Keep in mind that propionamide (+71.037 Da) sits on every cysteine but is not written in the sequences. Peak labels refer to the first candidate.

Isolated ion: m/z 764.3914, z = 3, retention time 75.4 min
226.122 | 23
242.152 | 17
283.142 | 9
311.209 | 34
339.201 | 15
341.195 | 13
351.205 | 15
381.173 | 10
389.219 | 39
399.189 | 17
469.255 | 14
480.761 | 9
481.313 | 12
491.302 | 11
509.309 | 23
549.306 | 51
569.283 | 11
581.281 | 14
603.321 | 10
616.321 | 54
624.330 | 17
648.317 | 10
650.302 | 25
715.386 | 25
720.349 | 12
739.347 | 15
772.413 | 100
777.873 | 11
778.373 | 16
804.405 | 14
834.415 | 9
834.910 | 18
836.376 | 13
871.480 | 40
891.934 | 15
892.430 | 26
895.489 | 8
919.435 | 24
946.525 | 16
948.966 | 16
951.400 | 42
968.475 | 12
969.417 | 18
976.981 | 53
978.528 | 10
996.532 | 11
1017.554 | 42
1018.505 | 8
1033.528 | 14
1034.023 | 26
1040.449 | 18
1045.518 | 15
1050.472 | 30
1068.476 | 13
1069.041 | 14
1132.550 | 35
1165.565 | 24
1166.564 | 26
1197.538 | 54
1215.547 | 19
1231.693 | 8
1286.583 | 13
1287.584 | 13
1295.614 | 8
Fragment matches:
341.195  y3 +HGK
469.255  y4 +Q
616.321  y5 +F
715.386  y6 +V
772.413  y7 +G
871.480  y8 +V
1045.518  y9 +C
1132.550  y10 +S
1295.614  y11 +Y
648.317  y11 2+
777.873  y14 2+ +GTT
834.415  y15 2+ +L
891.934  y16 2+ +D
976.981  y18 2+ +GI
1033.528  y19 2+ +I
1069.041  y20 2+ +A
226.122  b3 +GPA
339.201  b4 +I
509.309  b6 +GI
624.330  b7 +D
895.489  b10 +LGT
996.532  b11 +T
968.475  y18-NH3 2+
491.302  b6-H2O
978.528  b11-H2O
311.209  a4
481.313  a6
242.152  int AIG
778.373  y14 2+ isotope
892.430  y16 2+ isotope
1034.023  y19 2+ isotope
Assignment: GPAIGIDLGTTYSCVGVFQHGK
Chance of being right: 99%
Alternative assignments: nothing close
Backbone bonds with an ion: 16 of 21; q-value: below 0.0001; Source protein: Heat shock-related 70 kDa protein 2 (HSPA2, P54652); Protein positions: 5-26; Order not fixed by the main ion series: G1-P2, G5-I6, G9-T10, H20-K22

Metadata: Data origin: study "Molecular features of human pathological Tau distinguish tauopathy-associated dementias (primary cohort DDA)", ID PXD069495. Species: Homo sapiens. Experimental condition: material: cerebral cortex; clinical group: chronic traumatic encephalopathy; extract: sarkosyl-insoluble fraction. The protease used was trypsin. Tandem mass spectra were obtained on timsTOF Pro.